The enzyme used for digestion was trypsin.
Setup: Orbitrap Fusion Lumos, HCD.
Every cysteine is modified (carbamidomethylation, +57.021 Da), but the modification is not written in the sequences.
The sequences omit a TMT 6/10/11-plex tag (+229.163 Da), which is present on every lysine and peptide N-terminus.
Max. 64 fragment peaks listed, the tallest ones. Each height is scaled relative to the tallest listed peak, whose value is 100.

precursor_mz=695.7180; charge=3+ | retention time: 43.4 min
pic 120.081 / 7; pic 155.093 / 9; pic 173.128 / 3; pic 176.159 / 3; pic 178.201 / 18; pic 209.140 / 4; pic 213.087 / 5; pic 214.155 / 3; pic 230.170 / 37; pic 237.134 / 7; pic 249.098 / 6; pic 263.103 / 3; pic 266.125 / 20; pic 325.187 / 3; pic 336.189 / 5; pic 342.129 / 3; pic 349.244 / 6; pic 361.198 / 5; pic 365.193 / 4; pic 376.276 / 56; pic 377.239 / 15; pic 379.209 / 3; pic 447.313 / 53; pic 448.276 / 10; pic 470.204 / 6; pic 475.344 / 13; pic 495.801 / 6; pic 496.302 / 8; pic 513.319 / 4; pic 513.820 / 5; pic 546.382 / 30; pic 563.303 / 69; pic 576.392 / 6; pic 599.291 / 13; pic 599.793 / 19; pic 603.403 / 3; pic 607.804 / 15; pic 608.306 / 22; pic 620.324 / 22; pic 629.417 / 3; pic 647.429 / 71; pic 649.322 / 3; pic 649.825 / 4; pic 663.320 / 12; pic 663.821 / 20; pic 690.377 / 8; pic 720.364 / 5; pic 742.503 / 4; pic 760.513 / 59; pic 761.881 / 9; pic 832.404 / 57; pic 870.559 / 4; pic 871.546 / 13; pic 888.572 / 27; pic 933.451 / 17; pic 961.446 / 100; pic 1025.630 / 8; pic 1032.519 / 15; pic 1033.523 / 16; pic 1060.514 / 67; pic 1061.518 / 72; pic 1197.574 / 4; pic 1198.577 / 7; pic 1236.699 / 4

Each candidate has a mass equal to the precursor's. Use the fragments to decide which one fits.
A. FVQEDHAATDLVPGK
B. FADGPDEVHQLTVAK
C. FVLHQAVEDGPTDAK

Choose B, FADGPDEVHQLTVAK.

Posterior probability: 0.99
Matched peaks:
120.081,imm. F
209.140,VH-CO internal
213.087,PD internal
230.170,whole tag
237.134,VH internal
266.125,HQ internal
342.129,PDE internal
349.244,a1
365.193,VHQ internal
376.276,y1
377.239,b1
379.209,HQL internal
447.313,y2
448.276,b2
513.319,y7++
513.820,y7++ iso1
546.382,y3
563.303,b3
599.291,b9++
599.793,b9++ iso1
620.324,b4
629.417,y4-H2O
647.429,y4
663.320,b10++
742.503,y5-H2O
760.513,y5
832.404,b6
870.559,y6-H2O
871.546,y6-NH3
888.572,y6
933.451,a7
961.446,b7
1025.630,y7
1032.519,a8
1033.523,a8 iso1
1060.514,b8
1061.518,b8 iso1
1197.574,b9